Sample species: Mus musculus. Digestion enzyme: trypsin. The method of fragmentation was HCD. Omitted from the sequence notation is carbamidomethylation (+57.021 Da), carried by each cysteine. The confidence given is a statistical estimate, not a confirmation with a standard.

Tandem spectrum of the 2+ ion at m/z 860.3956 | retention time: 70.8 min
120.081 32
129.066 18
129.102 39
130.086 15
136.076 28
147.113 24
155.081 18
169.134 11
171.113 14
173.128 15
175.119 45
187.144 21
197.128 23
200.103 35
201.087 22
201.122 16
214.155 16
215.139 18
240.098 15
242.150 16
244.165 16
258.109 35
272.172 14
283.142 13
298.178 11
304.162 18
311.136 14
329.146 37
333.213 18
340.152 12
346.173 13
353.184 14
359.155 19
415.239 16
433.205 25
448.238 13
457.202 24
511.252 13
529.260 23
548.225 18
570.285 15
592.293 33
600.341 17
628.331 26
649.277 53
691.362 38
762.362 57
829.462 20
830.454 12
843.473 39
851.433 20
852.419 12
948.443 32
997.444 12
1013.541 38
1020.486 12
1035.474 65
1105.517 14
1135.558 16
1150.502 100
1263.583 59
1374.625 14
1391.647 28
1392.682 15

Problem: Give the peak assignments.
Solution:
- 175.119: y1
- 304.162: y2
- 433.205: y3
- 548.225: y4
- 649.277: y5
- 762.362: y6
- 948.443: y7
- 1035.474: y8
- 1150.502: y9
- 1263.583: y10
- 1391.647: y11
- 129.066: b2
- 200.103: b3
- 329.146: b4
- 457.202: b5
- 570.285: b6
- 1374.625: y11-NH3
- 311.136: b4-H2O
- 187.144: internal LT-CO
- 197.128: internal LT-H2O
- 201.087: internal AE
- 214.155: internal QL-CO
- 215.139: internal LT
- 240.098: internal EQ-H2O
- 242.150: internal QL
- 258.109: internal EQ

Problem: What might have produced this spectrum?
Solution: AGAEQLDSWLTDEER
Probability correct: 0.99